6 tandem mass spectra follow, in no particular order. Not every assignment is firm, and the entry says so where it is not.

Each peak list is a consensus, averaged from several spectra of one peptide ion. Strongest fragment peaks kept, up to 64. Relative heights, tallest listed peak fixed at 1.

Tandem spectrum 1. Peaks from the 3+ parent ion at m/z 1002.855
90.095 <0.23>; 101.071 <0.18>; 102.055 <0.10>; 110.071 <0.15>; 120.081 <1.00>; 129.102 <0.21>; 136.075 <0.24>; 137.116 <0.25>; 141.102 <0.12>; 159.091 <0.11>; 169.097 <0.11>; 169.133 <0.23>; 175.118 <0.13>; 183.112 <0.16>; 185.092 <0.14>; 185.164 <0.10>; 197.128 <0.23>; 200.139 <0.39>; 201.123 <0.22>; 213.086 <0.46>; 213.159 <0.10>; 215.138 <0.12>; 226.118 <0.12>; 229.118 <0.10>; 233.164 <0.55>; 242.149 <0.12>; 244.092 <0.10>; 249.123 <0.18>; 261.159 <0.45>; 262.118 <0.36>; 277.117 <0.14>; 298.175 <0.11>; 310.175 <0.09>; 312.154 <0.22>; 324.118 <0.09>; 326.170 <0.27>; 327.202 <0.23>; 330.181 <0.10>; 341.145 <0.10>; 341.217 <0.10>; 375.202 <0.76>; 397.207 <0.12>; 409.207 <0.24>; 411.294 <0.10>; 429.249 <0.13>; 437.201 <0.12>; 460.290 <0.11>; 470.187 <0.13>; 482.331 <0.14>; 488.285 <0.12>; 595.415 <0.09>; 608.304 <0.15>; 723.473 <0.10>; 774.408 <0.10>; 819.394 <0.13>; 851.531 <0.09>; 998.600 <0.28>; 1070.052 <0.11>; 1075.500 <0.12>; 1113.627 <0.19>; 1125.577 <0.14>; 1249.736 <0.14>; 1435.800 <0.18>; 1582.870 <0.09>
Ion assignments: 261.16 is b2, 375.20 is b3, 488.29 is b4, 233.16 is a2, 460.29 is a4, 326.17 is int PDI, 327.20 is int NLV, 341.15 is int QPD, 341.22 is int LVQ, 397.21 is int PDIA, 411.29 is int LALI, 101.07 is Imm-Q, 102.06 is Imm-E, 120.08 is Imm-F
Match: LFNLVQPDIAC(+57.02)FGEK(+57.02)D(+57.02)FQQLALIR(+57.02), 0.20; else LFNLVQPDIAC(+57.02)FGE(+57.02)K(+57.02)DFQQLALIR(+57.02), 0.15; else LFNLVQPD(+57.02)IAC(+57.02)FGEK(+57.02)DFQQLALIR(+57.02), 0.15

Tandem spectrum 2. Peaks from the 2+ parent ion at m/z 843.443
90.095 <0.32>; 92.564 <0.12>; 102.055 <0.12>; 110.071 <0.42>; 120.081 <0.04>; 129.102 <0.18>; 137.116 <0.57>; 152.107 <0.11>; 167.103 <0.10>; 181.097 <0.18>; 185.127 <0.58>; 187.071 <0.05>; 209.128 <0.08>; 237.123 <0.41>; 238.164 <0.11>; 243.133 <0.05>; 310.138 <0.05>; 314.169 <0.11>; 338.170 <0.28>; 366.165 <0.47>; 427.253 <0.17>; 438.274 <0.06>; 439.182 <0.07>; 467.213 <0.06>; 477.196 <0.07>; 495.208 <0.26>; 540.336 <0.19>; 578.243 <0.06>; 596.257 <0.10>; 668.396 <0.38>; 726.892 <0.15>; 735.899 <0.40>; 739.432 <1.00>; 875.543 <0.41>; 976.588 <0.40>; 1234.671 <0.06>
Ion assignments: 102.06 is Imm-E
Match: (+56.03)-MIGEETK(+56.03)AQILER(+56.03), 0.60

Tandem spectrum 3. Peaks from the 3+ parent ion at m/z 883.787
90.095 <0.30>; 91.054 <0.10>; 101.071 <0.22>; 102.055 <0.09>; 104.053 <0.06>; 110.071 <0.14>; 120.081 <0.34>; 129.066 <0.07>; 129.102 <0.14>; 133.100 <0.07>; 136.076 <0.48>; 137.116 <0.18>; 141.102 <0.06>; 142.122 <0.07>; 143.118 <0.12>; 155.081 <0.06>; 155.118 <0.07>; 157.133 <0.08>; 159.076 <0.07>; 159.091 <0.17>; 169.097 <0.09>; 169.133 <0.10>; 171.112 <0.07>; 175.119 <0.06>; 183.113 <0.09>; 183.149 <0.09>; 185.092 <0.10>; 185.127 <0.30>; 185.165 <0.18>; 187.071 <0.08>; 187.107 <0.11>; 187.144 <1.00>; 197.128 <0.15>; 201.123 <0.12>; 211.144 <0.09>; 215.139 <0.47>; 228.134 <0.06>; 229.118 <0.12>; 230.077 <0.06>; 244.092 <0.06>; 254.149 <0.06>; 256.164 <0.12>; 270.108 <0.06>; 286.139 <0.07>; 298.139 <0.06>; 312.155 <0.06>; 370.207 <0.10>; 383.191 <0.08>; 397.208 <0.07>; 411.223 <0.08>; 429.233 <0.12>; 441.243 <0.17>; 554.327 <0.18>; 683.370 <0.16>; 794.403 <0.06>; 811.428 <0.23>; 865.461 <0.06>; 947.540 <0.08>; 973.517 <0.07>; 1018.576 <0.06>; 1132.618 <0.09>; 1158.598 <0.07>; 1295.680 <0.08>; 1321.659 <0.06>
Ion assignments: 215.14 is b2, 429.23 is b4, 229.12 is y4-NH3 2+, 197.13 is b2-H2O, 411.22 is b4-H2O, 187.14 is a2, 370.21 is int LANA, 101.07 is Imm-Q, 102.06 is Imm-E, 136.08 is Imm-Y
Match: TIVDVLDATT(+43.01)TLYNAK(+43.01)QELANAR(+43.01), 0.60

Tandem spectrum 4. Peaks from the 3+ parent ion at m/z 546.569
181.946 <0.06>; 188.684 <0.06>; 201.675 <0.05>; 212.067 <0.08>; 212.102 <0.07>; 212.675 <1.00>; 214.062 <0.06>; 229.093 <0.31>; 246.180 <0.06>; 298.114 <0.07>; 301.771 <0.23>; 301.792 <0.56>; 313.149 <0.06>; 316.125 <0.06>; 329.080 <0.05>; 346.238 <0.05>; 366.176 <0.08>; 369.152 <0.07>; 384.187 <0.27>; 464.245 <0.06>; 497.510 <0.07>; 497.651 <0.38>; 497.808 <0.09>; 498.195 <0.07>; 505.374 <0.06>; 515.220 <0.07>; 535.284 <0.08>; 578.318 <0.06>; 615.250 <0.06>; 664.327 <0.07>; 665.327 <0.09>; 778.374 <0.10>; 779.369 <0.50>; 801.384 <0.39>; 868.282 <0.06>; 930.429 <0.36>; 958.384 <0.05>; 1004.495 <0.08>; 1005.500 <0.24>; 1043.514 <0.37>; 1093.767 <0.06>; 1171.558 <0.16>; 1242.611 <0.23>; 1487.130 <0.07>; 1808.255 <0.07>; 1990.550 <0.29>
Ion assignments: 464.25 is y4, 535.28 is y5, 664.33 is y6, 801.38 is y7, 930.43 is y8, 1043.51 is y9, 1171.56 is y10, 1242.61 is y11, 229.09 is b2, 212.07 is b2-NH3, 298.11 is b3-H3PO4, 369.15 is b4-H3PO4
Match: NNS(+79.97)AQLEHEATTSR, 0.99
Modified residues: phosphorylation on S3; Share of listed intensity explained: 30%; Backbone bonds with an ion: 9 of 13; Protein's organism: Escherichia coli

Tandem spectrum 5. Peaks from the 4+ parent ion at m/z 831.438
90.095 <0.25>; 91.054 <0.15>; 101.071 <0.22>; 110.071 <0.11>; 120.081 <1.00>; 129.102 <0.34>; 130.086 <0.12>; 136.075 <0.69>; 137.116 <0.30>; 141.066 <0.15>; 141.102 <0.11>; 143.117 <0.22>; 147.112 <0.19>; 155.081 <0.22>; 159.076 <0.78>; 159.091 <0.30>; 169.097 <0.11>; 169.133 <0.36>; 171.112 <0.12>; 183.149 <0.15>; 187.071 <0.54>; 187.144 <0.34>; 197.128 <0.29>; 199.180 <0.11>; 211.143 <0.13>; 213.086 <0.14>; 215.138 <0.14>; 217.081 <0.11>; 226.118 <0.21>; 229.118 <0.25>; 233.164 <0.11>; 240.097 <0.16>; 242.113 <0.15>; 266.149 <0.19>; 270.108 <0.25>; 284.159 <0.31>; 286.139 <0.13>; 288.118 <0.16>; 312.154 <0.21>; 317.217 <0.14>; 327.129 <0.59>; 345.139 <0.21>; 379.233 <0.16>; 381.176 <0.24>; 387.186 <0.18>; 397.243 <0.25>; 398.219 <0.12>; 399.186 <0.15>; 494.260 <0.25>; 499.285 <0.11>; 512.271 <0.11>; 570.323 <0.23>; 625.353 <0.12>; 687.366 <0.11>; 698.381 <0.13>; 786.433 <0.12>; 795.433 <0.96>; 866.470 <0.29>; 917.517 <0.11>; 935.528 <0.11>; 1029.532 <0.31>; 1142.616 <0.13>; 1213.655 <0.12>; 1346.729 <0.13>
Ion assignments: 499.29 is y4, 570.32 is y5, 698.38 is y6, 795.43 is y7, 398.22 is y7 2+, 866.47 is y8, 1029.53 is y9, 1142.62 is y10, 1213.66 is y11, 229.12 is b2, 935.53 is b8, 917.52 is b8-H2O, 327.13 is int ENT-H2O, 345.14 is int ENT, 101.07 is Imm-Q, 120.08 is Imm-F, 136.08 is Imm-Y
Match: DLIK(+8.01)IENTFLSEDQVDQLALYAPQATVNR(+10.01), 0.90
Modified residues: a heavy SILAC label on K4 and a heavy SILAC label on R29; Share of listed intensity explained: 37%; Backbone bonds with an ion: 10 of 28; Protein's organism: Escherichia coli

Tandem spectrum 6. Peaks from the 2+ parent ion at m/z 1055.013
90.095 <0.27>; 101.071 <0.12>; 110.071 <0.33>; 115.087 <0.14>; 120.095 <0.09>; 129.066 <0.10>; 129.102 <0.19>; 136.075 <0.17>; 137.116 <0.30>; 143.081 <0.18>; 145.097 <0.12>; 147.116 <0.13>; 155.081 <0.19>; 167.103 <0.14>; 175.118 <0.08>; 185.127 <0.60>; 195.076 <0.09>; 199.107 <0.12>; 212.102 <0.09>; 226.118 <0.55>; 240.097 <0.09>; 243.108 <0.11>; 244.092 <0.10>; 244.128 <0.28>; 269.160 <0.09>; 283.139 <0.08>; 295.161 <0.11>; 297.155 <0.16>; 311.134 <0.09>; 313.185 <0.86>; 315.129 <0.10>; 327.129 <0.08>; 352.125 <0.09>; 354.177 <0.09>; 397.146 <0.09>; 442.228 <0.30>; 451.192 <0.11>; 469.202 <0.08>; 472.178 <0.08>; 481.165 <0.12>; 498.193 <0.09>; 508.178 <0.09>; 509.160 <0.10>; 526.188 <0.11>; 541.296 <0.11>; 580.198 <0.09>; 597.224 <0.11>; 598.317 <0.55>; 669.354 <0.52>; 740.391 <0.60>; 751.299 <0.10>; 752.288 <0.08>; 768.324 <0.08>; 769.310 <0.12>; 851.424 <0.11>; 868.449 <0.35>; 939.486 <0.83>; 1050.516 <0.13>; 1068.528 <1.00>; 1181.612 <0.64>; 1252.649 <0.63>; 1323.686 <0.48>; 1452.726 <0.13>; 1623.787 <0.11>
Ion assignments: 185.13 is y1, 313.19 is y2, 442.23 is y3, 541.30 is y4, 598.32 is y5, 669.35 is y6, 740.39 is y7, 868.45 is y8, 939.49 is y9, 1068.53 is y10, 1181.61 is y11, 1252.65 is y12, 1323.69 is y13, 1452.73 is y14, 1623.79 is y16, 143.08 is b2, 244.13 is b3, 851.42 is y8-NH3, 1050.52 is y10-H2O, 226.12 is b3-H2O, 297.16 is b4-H2O, 354.18 is b5-H2O, 469.20 is b6-NH3, 768.32 is b9-H2O, 769.31 is b9-NH3, 115.09 is a2, 129.07 is int AG, 243.11 is int AGN, 244.09 is int NE, 315.13 is int NEA, 101.07 is Imm-Q
Match: AATAGNGNEAAIEAQAAGVEQR(+10.01), 0.99
Modified residues: a heavy SILAC label on R22; Share of listed intensity explained: 71%; Backbone bonds with an ion: 17 of 21; Protein's organism: Escherichia coli

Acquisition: The biological material was derived from Escherichia coli. Fragmentation by HCD.